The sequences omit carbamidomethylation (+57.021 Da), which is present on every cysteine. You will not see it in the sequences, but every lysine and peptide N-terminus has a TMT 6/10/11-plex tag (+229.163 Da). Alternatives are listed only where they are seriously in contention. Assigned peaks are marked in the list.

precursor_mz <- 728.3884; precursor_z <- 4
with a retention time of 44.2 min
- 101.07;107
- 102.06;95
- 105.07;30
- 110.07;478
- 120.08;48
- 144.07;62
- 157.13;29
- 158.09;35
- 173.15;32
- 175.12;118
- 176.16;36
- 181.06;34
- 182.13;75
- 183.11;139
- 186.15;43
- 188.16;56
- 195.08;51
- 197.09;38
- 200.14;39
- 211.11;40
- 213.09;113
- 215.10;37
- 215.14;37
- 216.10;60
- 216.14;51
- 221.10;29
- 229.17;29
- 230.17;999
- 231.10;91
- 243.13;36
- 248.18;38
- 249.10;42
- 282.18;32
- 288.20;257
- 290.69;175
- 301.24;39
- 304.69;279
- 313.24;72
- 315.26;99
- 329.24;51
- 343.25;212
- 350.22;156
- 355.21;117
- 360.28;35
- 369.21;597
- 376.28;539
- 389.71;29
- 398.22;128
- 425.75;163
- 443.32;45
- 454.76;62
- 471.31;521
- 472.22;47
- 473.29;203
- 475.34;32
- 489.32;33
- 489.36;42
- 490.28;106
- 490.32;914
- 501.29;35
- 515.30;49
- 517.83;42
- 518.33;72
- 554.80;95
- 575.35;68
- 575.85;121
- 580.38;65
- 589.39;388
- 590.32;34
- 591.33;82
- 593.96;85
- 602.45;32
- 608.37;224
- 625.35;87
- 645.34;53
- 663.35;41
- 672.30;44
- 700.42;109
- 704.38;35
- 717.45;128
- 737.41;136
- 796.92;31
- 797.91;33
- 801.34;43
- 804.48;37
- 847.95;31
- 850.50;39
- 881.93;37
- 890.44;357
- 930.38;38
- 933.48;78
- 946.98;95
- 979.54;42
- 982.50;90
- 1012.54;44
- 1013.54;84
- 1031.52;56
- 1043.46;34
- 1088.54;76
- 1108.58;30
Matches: no confident match
Observed mass: 2909.524 Da

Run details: Sample origin: Mus musculus. Sample details: strain: C57BL/6 background; material: tibialis anterior muscle; health: mixed: healthy and Duchenne muscular dystrophy models; multiplexed genotypes: wild type, mdx, mdx52 (3 mice each); fraction: IEF fraction 45. The protease used was trypsin. The mass spectrometer used was Q Exactive, with HCD as the fragmentation method.